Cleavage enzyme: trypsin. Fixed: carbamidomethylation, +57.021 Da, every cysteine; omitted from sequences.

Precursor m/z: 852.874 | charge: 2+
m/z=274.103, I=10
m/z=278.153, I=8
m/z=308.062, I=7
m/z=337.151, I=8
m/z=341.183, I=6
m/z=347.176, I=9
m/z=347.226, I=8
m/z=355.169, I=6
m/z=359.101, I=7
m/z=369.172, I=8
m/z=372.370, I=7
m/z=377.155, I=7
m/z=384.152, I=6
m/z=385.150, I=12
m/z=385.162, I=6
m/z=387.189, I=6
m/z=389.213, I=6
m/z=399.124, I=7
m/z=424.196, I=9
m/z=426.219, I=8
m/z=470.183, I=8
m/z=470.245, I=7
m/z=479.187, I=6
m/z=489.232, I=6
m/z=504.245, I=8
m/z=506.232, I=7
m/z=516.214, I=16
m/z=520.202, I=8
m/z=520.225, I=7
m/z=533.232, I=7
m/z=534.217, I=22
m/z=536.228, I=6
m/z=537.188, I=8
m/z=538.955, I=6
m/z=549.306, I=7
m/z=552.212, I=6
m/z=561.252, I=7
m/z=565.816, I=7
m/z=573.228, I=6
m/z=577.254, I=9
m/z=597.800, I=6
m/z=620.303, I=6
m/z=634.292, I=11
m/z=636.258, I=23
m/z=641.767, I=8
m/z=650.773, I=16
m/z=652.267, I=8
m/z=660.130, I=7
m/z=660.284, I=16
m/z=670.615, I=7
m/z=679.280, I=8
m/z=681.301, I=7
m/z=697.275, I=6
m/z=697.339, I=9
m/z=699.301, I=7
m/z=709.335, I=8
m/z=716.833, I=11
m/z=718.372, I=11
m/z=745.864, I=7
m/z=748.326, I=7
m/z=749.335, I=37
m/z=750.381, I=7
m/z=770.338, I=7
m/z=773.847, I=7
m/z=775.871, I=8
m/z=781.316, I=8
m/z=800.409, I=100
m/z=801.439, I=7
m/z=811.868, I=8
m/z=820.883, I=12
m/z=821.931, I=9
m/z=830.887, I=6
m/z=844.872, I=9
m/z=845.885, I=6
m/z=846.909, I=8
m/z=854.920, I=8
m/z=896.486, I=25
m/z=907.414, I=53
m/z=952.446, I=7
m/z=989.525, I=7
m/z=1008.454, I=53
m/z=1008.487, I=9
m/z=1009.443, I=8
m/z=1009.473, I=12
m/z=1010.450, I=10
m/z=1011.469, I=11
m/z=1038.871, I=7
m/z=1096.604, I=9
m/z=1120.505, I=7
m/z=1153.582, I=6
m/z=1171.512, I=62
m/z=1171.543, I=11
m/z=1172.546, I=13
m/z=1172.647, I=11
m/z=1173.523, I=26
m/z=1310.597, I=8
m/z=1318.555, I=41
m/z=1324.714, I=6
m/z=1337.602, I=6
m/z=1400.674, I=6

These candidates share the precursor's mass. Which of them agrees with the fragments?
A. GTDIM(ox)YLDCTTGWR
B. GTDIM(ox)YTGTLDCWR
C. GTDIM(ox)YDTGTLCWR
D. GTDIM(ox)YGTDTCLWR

GTDIM(ox)YTGTLDCWR, candidate B.

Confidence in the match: 99%
Peak labels:
b3+	274.103
b4-H2O+	369.172
b4+	387.189
b5-H2O+	516.214
b5+	534.217
y9-H2O++	577.254
y4+	636.258
y10-H2O++	650.773
b6-H2O+	679.280
b6+	697.275
y5+	749.335
y12++	773.847
y7+	907.414
y8+	1008.454
y9+	1171.512
y10+	1318.555